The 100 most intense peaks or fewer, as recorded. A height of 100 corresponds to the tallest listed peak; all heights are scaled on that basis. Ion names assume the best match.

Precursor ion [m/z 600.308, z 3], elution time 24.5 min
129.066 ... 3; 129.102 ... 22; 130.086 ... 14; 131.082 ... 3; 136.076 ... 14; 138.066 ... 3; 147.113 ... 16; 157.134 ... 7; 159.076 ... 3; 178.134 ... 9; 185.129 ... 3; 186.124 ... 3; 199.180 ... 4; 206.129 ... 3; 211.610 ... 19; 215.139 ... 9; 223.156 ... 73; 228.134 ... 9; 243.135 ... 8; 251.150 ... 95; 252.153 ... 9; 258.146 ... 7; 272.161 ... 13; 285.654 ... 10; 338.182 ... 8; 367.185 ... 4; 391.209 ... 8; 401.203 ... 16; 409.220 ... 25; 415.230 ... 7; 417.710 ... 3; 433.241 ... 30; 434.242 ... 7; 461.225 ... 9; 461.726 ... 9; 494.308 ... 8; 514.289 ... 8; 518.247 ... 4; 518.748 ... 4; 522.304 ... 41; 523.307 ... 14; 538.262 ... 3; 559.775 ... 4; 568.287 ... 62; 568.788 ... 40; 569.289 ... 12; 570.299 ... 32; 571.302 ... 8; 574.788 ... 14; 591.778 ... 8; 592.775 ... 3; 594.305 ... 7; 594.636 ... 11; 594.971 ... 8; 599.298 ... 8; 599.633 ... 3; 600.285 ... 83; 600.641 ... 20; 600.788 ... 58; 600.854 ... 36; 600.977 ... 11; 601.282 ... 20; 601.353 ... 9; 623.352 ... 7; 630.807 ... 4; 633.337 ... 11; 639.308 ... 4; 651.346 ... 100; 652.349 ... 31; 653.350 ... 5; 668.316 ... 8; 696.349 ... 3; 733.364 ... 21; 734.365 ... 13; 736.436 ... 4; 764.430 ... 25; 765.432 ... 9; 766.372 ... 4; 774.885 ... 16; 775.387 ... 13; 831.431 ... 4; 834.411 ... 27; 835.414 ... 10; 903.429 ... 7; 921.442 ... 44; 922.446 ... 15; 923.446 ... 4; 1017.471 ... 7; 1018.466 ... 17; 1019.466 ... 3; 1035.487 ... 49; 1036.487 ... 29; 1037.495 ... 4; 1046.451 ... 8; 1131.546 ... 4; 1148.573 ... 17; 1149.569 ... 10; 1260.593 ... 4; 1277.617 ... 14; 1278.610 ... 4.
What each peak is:
- y1, 147.113
- y4, 433.241
- y5, 570.299
- y5^2, 285.654
- y6, 733.364
- y6^2, 367.185
- y7, 834.411
- y7^2, 417.710
- y8, 921.442
- y8^2, 461.225
- y9, 1035.487
- y9^2, 518.247
- y10, 1148.573
- y10^2, 574.788
- y11, 1277.617
- y11^2, 639.308
- y14^2, 774.885
- y15^2, 831.431
- b2, 251.150
- b3, 338.182
- b4, 409.220
- b5, 522.304
- b6, 651.346
- b7, 764.430
- y1-H2O, 129.102
- y1-NH3, 130.086
- y2-NH3, 258.146
- y4-H2O, 415.230
- y8-H2O, 903.429
- y9-H2O, 1017.471
- y9-NH3, 1018.466
- y10-NH3, 1131.546
- y11-NH3, 1260.593
- y14-NH3^2, 766.372
- b4-H2O, 391.209
- b6-H2O, 633.337
- a2, 223.156
- a5, 494.308
- a6, 623.352
- a7, 736.436
- p-H2O^3, 594.305
- p-NH3^3, 594.636
- internal SA-CO, 131.082
- internal AI-CO, 157.134
- internal SA, 159.076
- internal AI, 185.129
- internal IE-CO, 215.139
- internal IN, 228.134
- internal IE, 243.135
- internal LSA, 272.161
- internal SAIE, 401.203
- imm. Y, 136.076
- b2 iso1, 252.153
- y4 iso1, 434.242
- y8^2 iso1, 461.726
- y9^2 iso1, 518.748
- b5 iso1, 523.307
- y5 iso1, 571.302
- p-NH3^3 iso1, 594.971
- b6 iso1, 652.349
- b6 iso2, 653.350
- y6 iso1, 734.365
- b7 iso1, 765.432
- y14^2 iso1, 775.387
- y7 iso1, 835.414
- y8 iso1, 922.446
- y8 iso2, 923.446
- y9-NH3 iso1, 1019.466
- y9 iso1, 1036.487
- y9 iso2, 1037.495
- y10 iso1, 1149.569
- y11 iso1, 1278.610
Sequences that fit:
* HLSAIEINSTYHGTQK	99%
Elemental formula: C78H123N23O26; Monoisotopic mass: 1797.9010 Da; Bonds covered: 13 of 15; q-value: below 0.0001; From protein: DUF72 domain-containing protein (H16_A0058, Q0KFL1); Organism: Cupriavidus necator; Neutral mass: 1797.902 Da; Residues whose order the peaks leave open: G13-Q15

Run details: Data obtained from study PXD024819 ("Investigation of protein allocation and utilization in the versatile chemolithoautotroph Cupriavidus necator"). The sample is from Cupriavidus necator H16. Sample details: strain: H16 (DSM 428); genome: GCA_000009285.2; material: whole cells; setting: chemostat steady state; medium: minimal medium, ammonium limitation (fructose carbon source); dilution rate: 0.20 per hour. Digested with trypsin. Instrument used: Q Exactive HF. Fragmentation used: HCD.